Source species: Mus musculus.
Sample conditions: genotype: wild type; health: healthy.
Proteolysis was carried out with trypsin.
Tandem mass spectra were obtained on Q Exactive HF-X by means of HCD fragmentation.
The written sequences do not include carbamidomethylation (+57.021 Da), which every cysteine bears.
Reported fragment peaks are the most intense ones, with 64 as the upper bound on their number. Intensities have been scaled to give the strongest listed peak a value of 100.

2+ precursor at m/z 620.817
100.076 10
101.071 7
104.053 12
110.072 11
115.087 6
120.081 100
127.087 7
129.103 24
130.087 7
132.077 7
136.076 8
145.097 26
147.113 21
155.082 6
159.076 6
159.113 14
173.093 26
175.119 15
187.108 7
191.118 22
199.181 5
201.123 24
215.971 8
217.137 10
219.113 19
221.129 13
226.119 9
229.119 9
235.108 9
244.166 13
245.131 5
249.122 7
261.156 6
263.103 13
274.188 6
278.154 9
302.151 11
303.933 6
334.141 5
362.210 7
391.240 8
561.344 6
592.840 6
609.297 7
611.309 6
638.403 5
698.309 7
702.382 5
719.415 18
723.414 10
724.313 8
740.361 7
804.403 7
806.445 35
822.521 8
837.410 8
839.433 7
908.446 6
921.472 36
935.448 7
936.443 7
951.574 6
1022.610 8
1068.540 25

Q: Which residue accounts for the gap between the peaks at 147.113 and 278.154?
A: They sit 131.041 apart, and that matches methionine (M) (residue mass 131.040).

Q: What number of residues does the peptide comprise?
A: 12 residues in total.

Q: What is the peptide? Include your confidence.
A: ATFDSGTGLLMK (almost certain)

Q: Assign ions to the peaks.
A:
- immonium M, 104.053
- immonium F, 120.081
- y1-H2O, 129.103
- y1-NH3, 130.087
- a2, 145.097
- y1, 147.113
- b2-H2O, 155.082
- int(GT), 159.076
- b2, 173.093
- int(LM-CO), 217.137
- int(TF-CO), 221.129
- int(FD-CO), 235.108
- int(LM), 245.131
- int(TF), 249.122
- int(FD), 263.103
- y2, 278.154
- b3-H2O, 302.151
- y3, 391.240
- y5, 561.344
- y7-NH3, 702.382
- y7, 719.415
- y8, 806.445
- y9, 921.472
- y10, 1068.540

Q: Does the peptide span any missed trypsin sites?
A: None present.